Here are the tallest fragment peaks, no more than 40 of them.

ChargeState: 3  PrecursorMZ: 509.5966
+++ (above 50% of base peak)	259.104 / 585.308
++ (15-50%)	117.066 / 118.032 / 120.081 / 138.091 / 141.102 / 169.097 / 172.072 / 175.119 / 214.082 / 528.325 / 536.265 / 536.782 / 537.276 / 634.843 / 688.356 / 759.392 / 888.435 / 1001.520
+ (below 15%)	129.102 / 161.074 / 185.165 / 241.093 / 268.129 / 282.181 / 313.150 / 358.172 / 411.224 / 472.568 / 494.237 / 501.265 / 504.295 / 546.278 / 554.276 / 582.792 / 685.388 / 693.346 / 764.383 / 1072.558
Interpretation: [Carbamidomethyl]-SNVPALEAC[Carbamidomethyl]PQKR - 0.70
Observed mass: 1525.768 Da
Peak identities: a1 = 117.066, int(PA-CO) = 141.102, int(PA) = 169.097, y1 = 175.119, b2-H2O = 241.093, b2 = 259.104, int(PAL) = 282.181, b3 = 358.172, int(PALE) = 411.224, y8++ = 501.265, y4 = 528.325, y9++ = 536.782, y10++ = 585.308, y11++ = 634.843, y5 = 688.356, y6 = 759.392, y7 = 888.435, y8 = 1001.520, y9 = 1072.558

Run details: Experimental condition: method: data-dependent acquisition. The digesting enzyme was trypsin. Ions fragmented via HCD.